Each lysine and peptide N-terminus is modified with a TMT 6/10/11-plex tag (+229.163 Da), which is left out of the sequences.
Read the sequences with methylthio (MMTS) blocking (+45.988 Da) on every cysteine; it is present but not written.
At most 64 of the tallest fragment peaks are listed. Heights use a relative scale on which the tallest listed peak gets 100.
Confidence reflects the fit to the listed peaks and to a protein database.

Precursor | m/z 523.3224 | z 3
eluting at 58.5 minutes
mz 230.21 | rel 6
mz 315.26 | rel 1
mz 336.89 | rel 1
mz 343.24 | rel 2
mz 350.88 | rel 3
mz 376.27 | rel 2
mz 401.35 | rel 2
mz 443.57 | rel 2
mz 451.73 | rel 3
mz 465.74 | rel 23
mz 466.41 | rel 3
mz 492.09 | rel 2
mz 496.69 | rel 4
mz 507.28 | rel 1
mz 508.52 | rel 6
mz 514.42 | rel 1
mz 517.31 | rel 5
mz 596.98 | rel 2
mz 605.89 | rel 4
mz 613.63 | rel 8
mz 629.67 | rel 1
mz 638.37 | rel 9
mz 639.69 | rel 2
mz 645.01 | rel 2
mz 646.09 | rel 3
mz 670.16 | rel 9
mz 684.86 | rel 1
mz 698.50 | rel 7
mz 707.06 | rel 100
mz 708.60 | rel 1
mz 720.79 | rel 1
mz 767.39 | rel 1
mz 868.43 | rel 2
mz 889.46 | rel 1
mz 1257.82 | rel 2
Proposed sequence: IKTELCK - 99%
Modified residues: only the fixed ones
Theoretical neutral mass: 1566.9446 Da
Precursor error: +0.5 ppm
Bond coverage: 5 of 6
Taxon: Homo sapiens
Precursor neutral mass: 1566.945 Da
Fragment annotation: b(2)^2 at 350.88 | y(1) at 376.27 | b(3)^2 at 401.35 | b(4)^2 at 465.74 | precursor-H2O^3 at 517.31 | y(6)^2 at 613.63 | y(3) at 638.37 | y(4) at 767.39 | y(5) at 868.43

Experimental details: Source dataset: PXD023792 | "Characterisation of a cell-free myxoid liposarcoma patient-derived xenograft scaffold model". The sample was obtained from Homo sapiens. Conditions of this sample: material: decellularised tumour scaffold; clinical group: myxoid liposarcoma. Proteolysis was carried out with trypsin. Fragmentation was carried out by CID, with Orbitrap Fusion as the instrument. Fragment masses are of low resolution, good to about 0.5 m/z.